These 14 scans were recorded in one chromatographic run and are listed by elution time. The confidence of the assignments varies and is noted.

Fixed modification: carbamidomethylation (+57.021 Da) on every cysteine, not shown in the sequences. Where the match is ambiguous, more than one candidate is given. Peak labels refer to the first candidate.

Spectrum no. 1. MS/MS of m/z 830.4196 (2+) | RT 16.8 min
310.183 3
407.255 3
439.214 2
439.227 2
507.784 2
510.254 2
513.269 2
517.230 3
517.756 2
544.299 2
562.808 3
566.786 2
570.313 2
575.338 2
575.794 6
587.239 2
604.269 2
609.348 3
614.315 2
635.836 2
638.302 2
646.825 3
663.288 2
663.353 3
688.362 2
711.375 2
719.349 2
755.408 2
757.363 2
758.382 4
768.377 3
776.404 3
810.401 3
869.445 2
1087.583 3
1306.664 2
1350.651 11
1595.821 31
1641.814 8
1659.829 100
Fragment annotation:
407.26 → b3+
439.21 → y3+
510.25 → y4+
566.79 → b10-H2O++
575.79 → b10++
609.35 → b5+
757.36 → b13++
1350.65 → b12+
1659.83 → prec+
Candidate sequences:
- RHLTTHGM[Oxidation]TVAEYK - 90%
Theoretical neutral mass: 1658.8199 Da; Error: +2.9 ppm; Protein match: ROS/MUCR transcriptional regulator MucR1 (mucR1, A0A0H3C569); Location: 85-98

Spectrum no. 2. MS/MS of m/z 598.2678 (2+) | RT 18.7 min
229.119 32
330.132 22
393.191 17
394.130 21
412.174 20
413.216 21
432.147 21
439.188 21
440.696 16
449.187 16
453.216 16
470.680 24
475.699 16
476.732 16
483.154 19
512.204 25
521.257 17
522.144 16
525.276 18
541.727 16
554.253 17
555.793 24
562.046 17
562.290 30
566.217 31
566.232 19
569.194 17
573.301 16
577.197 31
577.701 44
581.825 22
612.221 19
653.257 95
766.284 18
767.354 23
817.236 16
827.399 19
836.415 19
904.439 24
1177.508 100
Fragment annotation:
229.12 → b2+
440.70 → y7++
475.70 → y8-NH3++
541.73 → y9++
653.26 → y5+
Candidate sequences:
- LDSNISM[Oxidation]DER - 99%
Theoretical neutral mass: 1194.5187 Da; Error: +2.0 ppm; Protein match: DNA helicase RecQ (CCNA_03578, A0A0H3CDG4); Location: 95-104

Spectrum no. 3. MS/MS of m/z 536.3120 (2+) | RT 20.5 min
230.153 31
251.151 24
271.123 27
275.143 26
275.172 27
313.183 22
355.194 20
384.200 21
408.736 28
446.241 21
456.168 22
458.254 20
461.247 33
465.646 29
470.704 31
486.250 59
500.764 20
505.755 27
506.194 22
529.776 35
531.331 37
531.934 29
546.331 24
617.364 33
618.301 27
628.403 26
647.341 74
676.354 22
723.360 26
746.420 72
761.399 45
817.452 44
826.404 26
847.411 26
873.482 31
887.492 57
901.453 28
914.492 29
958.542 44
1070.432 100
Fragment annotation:
275.17 → y2+
408.74 → y8++
546.33 → y5+
617.36 → y6+
887.49 → y9+
958.54 → y10+
Candidate sequences:
- IAAAQASLAQK - 99%
Theoretical neutral mass: 1070.6084 Da; Error: +1.0 ppm; Protein match: Cobalt-zinc-cadmium resistance protein czcC (CCNA_02471, A0A0H3CAK6); Location: 329-339

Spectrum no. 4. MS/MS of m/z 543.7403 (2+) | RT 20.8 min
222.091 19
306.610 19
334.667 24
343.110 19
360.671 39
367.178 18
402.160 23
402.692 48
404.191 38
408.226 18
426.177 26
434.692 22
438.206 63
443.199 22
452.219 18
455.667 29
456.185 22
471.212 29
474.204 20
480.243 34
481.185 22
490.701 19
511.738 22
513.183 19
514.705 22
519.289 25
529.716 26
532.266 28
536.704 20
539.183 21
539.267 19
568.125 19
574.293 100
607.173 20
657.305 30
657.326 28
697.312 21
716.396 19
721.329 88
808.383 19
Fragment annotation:
404.19 → y4+
426.18 → y8-NH3++
511.74 → prec-CH4SO++
513.18 → b4+
574.29 → y6+
657.33 → y7-CH4SO+
721.33 → y7+
Candidate sequences:
- FAM[Oxidation]M[Oxidation]GLDGGR - 90%
Theoretical neutral mass: 1085.4634 Da; Error: +2.4 ppm; Protein match: Acyl-CoA dehydrogenase, short-chain specific (CCNA_01412, A0A0H3C6G8); Location: 234-243

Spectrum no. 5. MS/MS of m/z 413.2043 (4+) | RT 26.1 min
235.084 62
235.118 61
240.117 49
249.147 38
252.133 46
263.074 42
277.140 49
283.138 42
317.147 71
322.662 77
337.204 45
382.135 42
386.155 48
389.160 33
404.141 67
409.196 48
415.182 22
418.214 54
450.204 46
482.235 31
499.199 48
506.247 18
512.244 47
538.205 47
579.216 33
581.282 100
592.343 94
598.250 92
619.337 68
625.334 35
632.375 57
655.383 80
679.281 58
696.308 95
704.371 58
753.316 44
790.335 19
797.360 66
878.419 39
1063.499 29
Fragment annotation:
277.14 → b2-NH3+
409.20 → b3+
418.21 → y3+
506.25 → b4+
581.28 → y4+
619.34 → b5+
679.28 → y5-NH3+
696.31 → y5+
797.36 → y6+
Candidate sequences:
- RHDPLPHTDYWGR - 99%
Theoretical neutral mass: 1648.7859 Da; Error: +1.3 ppm; Protein match: Cell wall hydrolase family protein (CCNA_02965, A0A0H3CB37); Location: 71-83

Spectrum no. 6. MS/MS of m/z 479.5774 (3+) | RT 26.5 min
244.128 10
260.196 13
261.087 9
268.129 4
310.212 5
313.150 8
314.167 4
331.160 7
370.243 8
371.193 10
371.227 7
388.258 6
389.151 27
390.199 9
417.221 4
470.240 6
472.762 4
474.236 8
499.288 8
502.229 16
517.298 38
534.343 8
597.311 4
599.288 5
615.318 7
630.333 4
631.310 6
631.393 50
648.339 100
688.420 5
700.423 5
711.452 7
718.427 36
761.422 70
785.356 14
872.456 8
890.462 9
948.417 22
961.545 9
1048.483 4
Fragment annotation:
470.24 → y4+
599.29 → y5+
785.36 → y7+
948.42 → y8+
Candidate sequences:
- ILYVYGEEHASR - 90%
Theoretical neutral mass: 1435.7096 Da; Error: +0.6 ppm; Protein match: Ribosomal RNA small subunit methyltransferase H (rsmH, B8H0A2); Location: 142-153

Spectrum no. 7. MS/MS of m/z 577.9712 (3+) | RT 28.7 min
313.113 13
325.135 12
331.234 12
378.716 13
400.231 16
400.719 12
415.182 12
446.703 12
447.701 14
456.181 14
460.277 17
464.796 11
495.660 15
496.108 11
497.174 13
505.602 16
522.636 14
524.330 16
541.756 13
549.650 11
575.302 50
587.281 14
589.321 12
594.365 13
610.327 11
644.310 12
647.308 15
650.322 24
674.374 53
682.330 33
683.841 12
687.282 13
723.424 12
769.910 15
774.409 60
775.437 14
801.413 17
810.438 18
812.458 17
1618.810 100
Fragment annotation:
331.23 → y3+
415.18 → int. VDEA
460.28 → y4+
575.30 → y5+
594.37 → b6+
674.37 → y6+
723.42 → b7+
810.44 → b8+
1618.81 → y15+
Candidate sequences:
- IGLRPGESM[Oxidation]TVDEAIK - 99%
Theoretical neutral mass: 1730.8873 Da; Error: +2.6 ppm; Protein match: D-alanyl-D-alanine serine-type carboxypeptidase CrbA (crbA, A0A0H3C8K5); Location: 128-143

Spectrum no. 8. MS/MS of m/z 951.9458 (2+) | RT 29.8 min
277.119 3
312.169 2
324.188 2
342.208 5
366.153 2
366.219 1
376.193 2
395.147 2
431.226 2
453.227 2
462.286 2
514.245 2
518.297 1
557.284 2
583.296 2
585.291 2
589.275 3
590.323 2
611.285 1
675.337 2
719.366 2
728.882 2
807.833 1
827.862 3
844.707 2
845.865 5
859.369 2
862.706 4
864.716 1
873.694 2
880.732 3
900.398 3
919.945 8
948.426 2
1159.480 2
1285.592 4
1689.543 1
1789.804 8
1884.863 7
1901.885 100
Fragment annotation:
324.19 → b3-H2O+
342.21 → b3+
583.30 → y5+
719.37 → b6+
845.87 → y14++
919.95 → prec-CH4SO++
948.43 → b8+
1285.59 → y11+
1789.80 → y15+
Candidate sequences:
- IVEFETNDDEKAM[Oxidation]FAK - 90%
Theoretical neutral mass: 1901.8717 Da; Error: +2.8 ppm; Protein match: Malate dehydrogenase (mdh, B8GVT2); Location: 285-300

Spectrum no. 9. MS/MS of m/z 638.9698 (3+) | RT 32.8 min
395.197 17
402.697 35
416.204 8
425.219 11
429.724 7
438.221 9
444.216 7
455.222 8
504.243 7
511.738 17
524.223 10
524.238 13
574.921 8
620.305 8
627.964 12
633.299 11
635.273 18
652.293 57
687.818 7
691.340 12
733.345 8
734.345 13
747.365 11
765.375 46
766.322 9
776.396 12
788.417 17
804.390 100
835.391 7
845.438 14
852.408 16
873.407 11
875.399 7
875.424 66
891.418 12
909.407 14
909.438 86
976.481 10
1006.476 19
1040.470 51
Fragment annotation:
395.20 → y3+
402.70 → b7++
438.22 → b8++
455.22 → y8++
511.74 → y9-H2O++
524.24 → y4+
633.30 → prec-NH3+++
635.27 → y5-NH3+
652.29 → y5+
687.82 → b13-NH3++
733.35 → b6+
747.37 → y6-H2O+
765.38 → y6+
776.40 → a7+
788.42 → y7-CH4SO+
804.39 → b7+
835.39 → y7-NH3+
845.44 → y8-CH4SO+
852.41 → y7+
875.42 → b8+
891.42 → y8-H2O+
909.44 → y8+
976.48 → y9-CH4SO+
1006.48 → b9+
1040.47 → y9+
Candidate sequences:
- LKDDFNAAMGSLQETM[Oxidation]K - 99%
Theoretical neutral mass: 1913.8863 Da; Error: +0.7 ppm; Protein match: Chemoreceptor McpA (mcpA, Q00986); Location: 333-349

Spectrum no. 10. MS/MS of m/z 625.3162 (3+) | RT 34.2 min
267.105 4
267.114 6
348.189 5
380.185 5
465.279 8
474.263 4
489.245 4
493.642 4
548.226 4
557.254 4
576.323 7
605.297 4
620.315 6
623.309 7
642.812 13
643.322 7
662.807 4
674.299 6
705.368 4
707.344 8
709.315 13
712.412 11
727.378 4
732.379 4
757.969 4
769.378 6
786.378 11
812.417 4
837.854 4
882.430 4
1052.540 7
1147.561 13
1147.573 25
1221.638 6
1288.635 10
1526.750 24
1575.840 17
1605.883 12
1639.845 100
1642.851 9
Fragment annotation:
348.19 → b3+
642.81 → y11++
707.34 → y12++
709.32 → y6+
727.38 → b6+
1052.54 → b9+
1147.56 → y10+
1526.75 → y13+
1575.84 → y14-CH4SO+
1639.85 → y14+
Candidate sequences:
- AYLLEHPEVLM[Oxidation]EASQK - 90%
Theoretical neutral mass: 1872.9292 Da; Error: -1.3 ppm; Protein match: Outer membrane protein (CCNA_01956, A0A0H3C8M2); Location: 39-54

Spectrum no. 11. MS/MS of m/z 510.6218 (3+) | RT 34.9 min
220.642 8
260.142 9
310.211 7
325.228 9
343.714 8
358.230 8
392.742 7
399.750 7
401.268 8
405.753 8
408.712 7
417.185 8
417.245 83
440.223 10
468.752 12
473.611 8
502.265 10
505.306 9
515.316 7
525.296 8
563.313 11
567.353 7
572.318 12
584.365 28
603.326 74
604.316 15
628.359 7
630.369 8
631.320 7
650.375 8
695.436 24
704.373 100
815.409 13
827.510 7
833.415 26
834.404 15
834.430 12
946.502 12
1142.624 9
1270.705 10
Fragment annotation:
260.14 → b2+
310.21 → int. PVL
417.25 → y3+
584.37 → b5+
603.33 → y4+
704.37 → y5+
815.41 → y6-H2O+
833.42 → y6+
946.50 → y7+
1142.62 → y9+
1270.71 → y10+
Candidate sequences:
- MKKPVLETWLER - 99%
Theoretical neutral mass: 1528.8436 Da; Error: +0.0 ppm; Protein match: UPF0114 protein CCNA_01088 (CCNA_01088, A0A0H3C751); Location: 1-12

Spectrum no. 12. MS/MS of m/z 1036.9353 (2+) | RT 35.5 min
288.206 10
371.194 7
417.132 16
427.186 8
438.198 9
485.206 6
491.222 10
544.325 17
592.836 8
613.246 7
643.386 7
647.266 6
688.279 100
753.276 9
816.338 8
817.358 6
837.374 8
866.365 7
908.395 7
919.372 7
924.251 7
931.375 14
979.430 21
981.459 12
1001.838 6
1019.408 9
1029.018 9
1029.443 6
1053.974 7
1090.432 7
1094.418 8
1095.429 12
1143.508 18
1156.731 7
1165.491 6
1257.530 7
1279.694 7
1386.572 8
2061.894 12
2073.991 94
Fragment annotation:
613.25 → int. PVDDGE
688.28 → y7+
816.34 → y8+
837.37 → b7+
908.40 → b8+
931.38 → y9+
979.43 → b9+
1094.42 → y10+
1257.53 → b11+
Candidate sequences:
- ILNM[Oxidation]AMM[Oxidation]AAYDQPVDDGEG - 30%
- ILNMAM[Oxidation]M[Oxidation]AAYDQPVDDGEG - 30%
- ILNM[Oxidation]AM[Oxidation]MAAYDQPVDDGEG - 30%
The doubt is over which residue is modified.
Protein match: NADP-dependent malic enzyme (CCNA_03663, A0A0H3CFK2); Location: 748-766

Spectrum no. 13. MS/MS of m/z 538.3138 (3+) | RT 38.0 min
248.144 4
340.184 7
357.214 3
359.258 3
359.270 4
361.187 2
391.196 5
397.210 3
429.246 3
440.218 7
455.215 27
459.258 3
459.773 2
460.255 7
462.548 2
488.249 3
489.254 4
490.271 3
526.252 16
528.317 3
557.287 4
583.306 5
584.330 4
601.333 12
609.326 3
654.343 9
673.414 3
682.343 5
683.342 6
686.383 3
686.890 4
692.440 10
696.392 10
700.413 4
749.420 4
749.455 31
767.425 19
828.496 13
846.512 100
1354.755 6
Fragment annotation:
340.18 → b6-NH3++
359.27 → y3+
455.22 → int. PLED
488.25 → int. PGSFV
526.25 → int. PLEDA
601.33 → int. PGSFVL
686.38 → y13++
686.89 → y13++ 13C
692.44 → y6+
696.39 → b6+
749.42 → b7-H2O+
749.46 → y7+
767.43 → b7+
828.50 → y8-H2O+
846.51 → y8+
Candidate sequences:
- LKPLEDAPGSFVLVK - 90%
Theoretical neutral mass: 1611.9236 Da; Error: -2.5 ppm; Protein match: Poly(3-hydroxyalkanoate) polymerase (CCNA_01444, A0A0H3C9D4); Location: 655-669

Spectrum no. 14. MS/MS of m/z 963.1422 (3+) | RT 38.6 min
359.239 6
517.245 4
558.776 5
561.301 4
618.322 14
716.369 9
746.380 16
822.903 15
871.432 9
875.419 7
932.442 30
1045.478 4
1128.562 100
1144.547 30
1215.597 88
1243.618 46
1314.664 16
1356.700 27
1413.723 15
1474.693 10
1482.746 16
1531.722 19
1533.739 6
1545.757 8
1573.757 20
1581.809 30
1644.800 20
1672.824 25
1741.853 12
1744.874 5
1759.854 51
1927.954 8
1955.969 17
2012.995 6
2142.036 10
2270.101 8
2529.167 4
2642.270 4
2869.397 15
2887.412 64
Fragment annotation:
359.24 → y3+
561.30 → y5+
618.32 → y6+
746.38 → y7+
822.90 → y16++
871.43 → b17-H2O++
875.42 → y8+
932.44 → y9+
1045.48 → b10+
1128.56 → y11+
1144.55 → b11+
1215.60 → y12+
1243.62 → b12+
1314.66 → y13+
1356.70 → b13+
1413.72 → b14+
1474.69 → y14+
1531.72 → y15+
1545.76 → a15+
1573.76 → b15+
1644.80 → y16+
1672.82 → b16+
1741.85 → b17-H2O+
1759.85 → b17+
1955.97 → b19+
2013.00 → b20+
2142.04 → b21+
2270.10 → b22+
2529.17 → b25+
2642.27 → b26+
2887.41 → prec+
Candidate sequences:
- NGLDTSKVDDVVLGCVSPVGEQGSDIAR - 99%
Theoretical neutral mass: 2886.4029 Da; Error: +0.6 ppm; Protein match: 3-ketoacyl-CoA thiolase (CCNA_00075, A0A0H3C565); Location: 43-70

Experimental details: The sample under study is from Caulobacter vibrioides NA1000. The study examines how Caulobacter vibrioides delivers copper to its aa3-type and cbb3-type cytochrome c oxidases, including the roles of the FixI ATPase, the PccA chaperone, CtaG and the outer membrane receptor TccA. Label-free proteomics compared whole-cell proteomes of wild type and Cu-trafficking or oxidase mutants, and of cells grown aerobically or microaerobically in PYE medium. The sample: strain: NA1000; material: whole cells. Enzyme used for proteolysis: trypsin. Note that the instrument was timsTOF Pro.